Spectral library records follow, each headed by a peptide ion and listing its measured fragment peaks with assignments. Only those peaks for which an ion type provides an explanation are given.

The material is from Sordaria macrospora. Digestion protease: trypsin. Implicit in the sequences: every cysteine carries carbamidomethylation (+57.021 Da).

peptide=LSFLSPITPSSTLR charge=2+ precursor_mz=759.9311
120.081 = 25 = imm(F)
173.129 = 2 = a2
175.119 = 2 = y1
183.113 = 1 = b2-H2O
183.149 = 3 = PI-CO internal
201.123 = 6 = b2
207.113 = 2 = SF-CO internal
211.144 = 2 = PI internal
233.165 = 3 = FL-CO internal
235.108 = 4 = SF internal
261.160 = 3 = FL internal
312.193 = 2 = PIT internal
330.181 = 22 = b3-H2O
348.191 = 12 = b3
381.213 = 1 = y7++
433.283 = 2 = a4
435.224 = 3 = SFLS internal
461.274 = 1 = b4
486.277 = 3 = y9++
530.294 = 2 = b5-H2O
548.310 = 2 = b5
643.343 = 2 = y6-NH3
660.366 = 18 = y6
874.498 = 6 = y8
953.539 = 1 = y9-H2O
954.523 = 1 = y9-NH3
971.552 = 100 = y9
1040.565 = 2 = y10-H2O
1058.578 = 52 = y10
1171.666 = 9 = y11
1318.732 = 1 = y12
Chance of being right: 0.99

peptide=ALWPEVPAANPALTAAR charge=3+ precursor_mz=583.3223
141.102 = 12 = PA-CO internal
157.134 = 13 = a2
159.092 = 100 = imm(W)
169.097 = 18 = PA internal
169.134 = 3 = VP-CO internal
175.118 = 13 = y1
197.128 = 3 = VP internal
199.108 = 9 = PE-CO internal
212.103 = 4 = NP internal
227.102 = 50 = PE internal
240.134 = 8 = PAA internal
317.194 = 7 = y3
326.172 = 25 = PEV internal
339.203 = 3 = VPAA internal
350.210 = 16 = y7++
371.203 = 3 = b3
418.240 = 25 = y4
494.264 = 4 = PEVPA internal
512.249 = 4 = WPEV internal
513.314 = 6 = y5-H2O
531.325 = 41 = y5
602.362 = 25 = y6
696.369 = 7 = b6
699.414 = 94 = y7
813.460 = 13 = y8
864.468 = 3 = b8
884.500 = 10 = y9
1049.538 = 4 = b10
1052.584 = 84 = y11
Chance of being right: 0.99

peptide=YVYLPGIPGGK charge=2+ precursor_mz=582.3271
84.081 = 2 = imm(K-NH3)
86.097 = 9 = imm(L/I)
129.102 = 3 = y1-H2O
136.076 = 65 = imm(Y)
155.081 = 5 = PG internal
187.108 = 2 = y2-NH3
204.134 = 3 = y2
212.103 = 2 = PGG internal
235.143 = 73 = a2
249.159 = 12 = YL-CO internal
261.154 = 4 = y3
263.139 = 54 = b2
268.165 = 7 = LPG internal
277.154 = 6 = YL internal
313.186 = 8 = y7++
340.198 = 6 = y4-H2O
358.208 = 100 = y4
365.216 = 1 = PGIP internal
376.221 = 2 = VYL internal
426.201 = 23 = b3
431.229 = 4 = YLPG internal
471.293 = 3 = y5
479.260 = 1 = PGIPGG internal
511.292 = 1 = y6-NH3
528.313 = 4 = y6
539.286 = 1 = b4
625.366 = 79 = y7
738.450 = 10 = y8
901.514 = 17 = y9
Chance of being right: 0.99

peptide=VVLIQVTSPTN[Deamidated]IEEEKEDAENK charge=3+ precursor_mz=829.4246
171.149 = 34 = a2
199.144 = 79 = b2
199.179 = 21 = LI-CO internal
200.139 = 5 = QV-CO internal
201.087 = 5 = AE internal
213.159 = 4 = VL internal
227.175 = 9 = LI internal
228.133 = 11 = QV internal
242.150 = 23 = IQ internal
261.157 = 18 = y2
312.228 = 67 = b3
314.135 = 11 = PTN[Deamidated] internal
326.244 = 5 = VLI internal
341.217 = 6 = IQV internal
355.233 = 16 = LIQ internal
397.317 = 6 = a4
425.311 = 10 = b4
454.300 = 6 = VLIQ internal
461.236 = 14 = y4
553.370 = 8 = b5
576.261 = 10 = y5
705.300 = 7 = y6
815.369 = 4 = y14-NH3++
833.395 = 10 = y7
867.401 = 20 = y15++
958.945 = 3 = y17-NH3++
962.434 = 9 = y8
967.438 = 8 = y17++
1091.477 = 15 = y9
1203.510 = 3 = y10-NH3
1220.520 = 20 = y10
1333.601 = 17 = y11
1448.623 = 4 = y12
1629.709 = 4 = y14-NH3
1646.740 = 100 = y14
1733.775 = 3 = y15
1834.819 = 72 = y16
2043.920 = 8 = y18-H2O
2044.923 = 44 = y18-NH3
Chance of being right: 0.98

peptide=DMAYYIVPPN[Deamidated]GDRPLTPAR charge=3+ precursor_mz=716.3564
175.119 = 9 = y1
207.113 = 4 = AY-CO internal
219.080 = 20 = a2
235.108 = 3 = AY internal
247.074 = 40 = b2
249.160 = 4 = YI-CO internal
277.154 = 5 = YI internal
299.138 = 5 = YY-CO internal
310.140 = 3 = PPN[Deamidated] internal
318.111 = 47 = b3
327.134 = 8 = YY internal
398.171 = 6 = AYY internal
440.221 = 4 = YYI internal
453.182 = 4 = a4
481.174 = 15 = b4
511.257 = 2 = AYYI internal
540.285 = 2 = y10-H2O++
616.239 = 2 = a5
644.238 = 10 = b5
654.395 = 11 = y6
752.417 = 18 = y14++
757.322 = 3 = b6
810.494 = 19 = y7
825.442 = 3 = y15-NH3++
833.949 = 22 = y15++
1080.550 = 13 = y10-NH3
1097.560 = 100 = y10
1176.603 = 2 = y11-H2O
1194.612 = 10 = y11
1273.659 = 34 = y12-H2O
1291.675 = 51 = y12
1390.741 = 61 = y13
1829.957 = 31 = y16
Chance of being right: 0.90

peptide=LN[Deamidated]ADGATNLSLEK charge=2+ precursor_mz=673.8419
129.102 = 8 = y1-H2O
130.086 = 7 = y1-NH3
147.112 = 15 = y1
159.076 = 22 = N[Deamidated]A-CO internal
173.056 = 2 = DG internal
187.071 = 16 = N[Deamidated]A internal
201.122 = 2 = a2
211.106 = 2 = b2-H2O
216.097 = 2 = TN internal
229.117 = 56 = b2
244.092 = 7 = ADG internal
258.144 = 12 = y2-H2O
272.159 = 11 = a3
276.155 = 12 = y2
283.126 = 2 = b3-NH3
300.155 = 11 = b3
302.097 = 25 = N[Deamidated]AD internal
359.120 = 3 = N[Deamidated]ADG internal
389.237 = 13 = y3
397.172 = 2 = b4-H2O
415.182 = 15 = b4
454.191 = 2 = b5-H2O
476.269 = 36 = y4
589.352 = 13 = y5
608.291 = 3 = y12-H2O++
664.834 = 3 = prec-H2O++
703.396 = 23 = y6
740.325 = 2 = b8-H2O
741.298 = 2 = b8-NH3
758.323 = 5 = b8
804.444 = 64 = y7
875.482 = 20 = y8
914.494 = 3 = y9-H2O
932.501 = 69 = y9
940.429 = 6 = b10-H2O
1029.511 = 10 = y10-H2O
1047.529 = 100 = y10
1118.565 = 25 = y11
1215.585 = 3 = y12-H2O
1216.565 = 3 = y12-NH3
1233.587 = 52 = y12
Chance of being right: 0.99